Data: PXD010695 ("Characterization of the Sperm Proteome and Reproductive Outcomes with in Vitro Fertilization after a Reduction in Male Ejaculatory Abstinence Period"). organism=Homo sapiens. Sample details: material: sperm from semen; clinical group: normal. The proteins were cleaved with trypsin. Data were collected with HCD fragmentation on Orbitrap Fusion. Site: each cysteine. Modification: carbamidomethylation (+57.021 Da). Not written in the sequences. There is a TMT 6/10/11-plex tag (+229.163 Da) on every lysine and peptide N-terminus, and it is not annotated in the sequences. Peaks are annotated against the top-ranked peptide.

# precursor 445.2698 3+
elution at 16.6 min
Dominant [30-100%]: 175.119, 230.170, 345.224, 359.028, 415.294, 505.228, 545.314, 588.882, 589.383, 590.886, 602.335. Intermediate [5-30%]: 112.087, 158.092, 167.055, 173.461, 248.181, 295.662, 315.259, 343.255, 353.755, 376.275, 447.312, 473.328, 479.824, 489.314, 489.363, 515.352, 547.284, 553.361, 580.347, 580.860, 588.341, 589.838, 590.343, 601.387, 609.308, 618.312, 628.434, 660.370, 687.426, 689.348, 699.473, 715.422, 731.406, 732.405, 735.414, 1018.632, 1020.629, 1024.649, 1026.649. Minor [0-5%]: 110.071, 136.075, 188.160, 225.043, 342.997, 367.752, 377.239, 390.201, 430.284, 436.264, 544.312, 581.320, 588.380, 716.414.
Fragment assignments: 175.119 is y1 +R; 415.294 is y5^2+; 390.201 is b1 +C; 505.228 is b2 +D; 618.312 is b3 +I; 689.348 is b4 +A; 580.347 is b6^2+ +LK; 158.092 is y1-17; 515.352 is y2-17; 628.434 is y3-17; 699.473 is y4-17; 112.087 is imm(R-17); 230.170 is whole tag
Putative peptide: CDIALKR
Match probability: 90%
Calculated monoisotopic mass: 1332.7953 Da
Precursor mass error: -5.8 ppm
Matched intensity: 23%
Bonds covered: 5 of 6
Species: Homo sapiens
Neutral mass: 1332.788 Da